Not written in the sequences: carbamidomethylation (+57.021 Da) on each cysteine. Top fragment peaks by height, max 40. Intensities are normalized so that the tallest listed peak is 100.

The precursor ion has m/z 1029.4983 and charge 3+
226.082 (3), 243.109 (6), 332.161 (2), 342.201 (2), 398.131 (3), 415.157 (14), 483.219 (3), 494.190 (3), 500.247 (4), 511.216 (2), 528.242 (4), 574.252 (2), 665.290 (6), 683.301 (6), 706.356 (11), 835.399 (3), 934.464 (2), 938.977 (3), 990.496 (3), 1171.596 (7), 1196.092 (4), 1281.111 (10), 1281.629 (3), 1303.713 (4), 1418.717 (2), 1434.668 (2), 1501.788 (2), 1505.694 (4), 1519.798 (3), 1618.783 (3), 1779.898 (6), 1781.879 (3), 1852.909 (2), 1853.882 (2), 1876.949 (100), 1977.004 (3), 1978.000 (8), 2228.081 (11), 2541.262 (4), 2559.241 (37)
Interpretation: NQGDLPAYSYTPPYTDGAKLVEPEWFK [almost certain]
Modifications: none; Calculated mass: 3085.4709 Da; Intensity explained: 79%; Backbone bonds with an ion: 12 of 26; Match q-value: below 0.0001; Precursor neutral mass: 3085.473 Da; Order not shown by the fragments: N1-Q2, G3-D4, P6-A7, S9-Y10, P13-D16, G17-L20, P23-K27
Matched peaks: b2-NH3 (226.082), b2 (243.109), internal-PAY (332.161), internal-LVE (342.201), b4-NH3 (398.131), b4 (415.157), a5 (500.247), b5-NH3 (511.216), b5 (528.242), internal-PPYTD (574.252), internal-PAYSYT (683.301), y5 (706.356), y6 (835.399), y7 (934.464), y16^2 (938.977), y20^2 (1196.092), y11 (1303.713), y15 (1779.898), y16 (1876.949), y17 (1978.000), y19 (2228.081), y22 (2559.241)

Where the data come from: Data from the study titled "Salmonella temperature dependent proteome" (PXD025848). Origin (species): Salmonella enterica subsp. enterica serovar Typhimurium str. 14028S. The study examines how Salmonella Typhimurium adapts its proteome to growth outside the host, combining nutrient-rich (LB) or minimal (PCN) medium with growth temperatures from 8 °C to 37 °C. Whole-cell lysates of wild-type cultures at late-log phase were analysed by label-free quantification, with three biological replicates per condition. Each lower temperature was compared with 37 °C in the same medium. Conditions of this sample: strain: 14028s (NCTC 12023); genotype: wild type; material: whole cell lysate; treatment: growth temperature 20 °C; medium: LB medium. The protein sample was treated with trypsin for digestion. For these measurements the instrument was Q Exactive.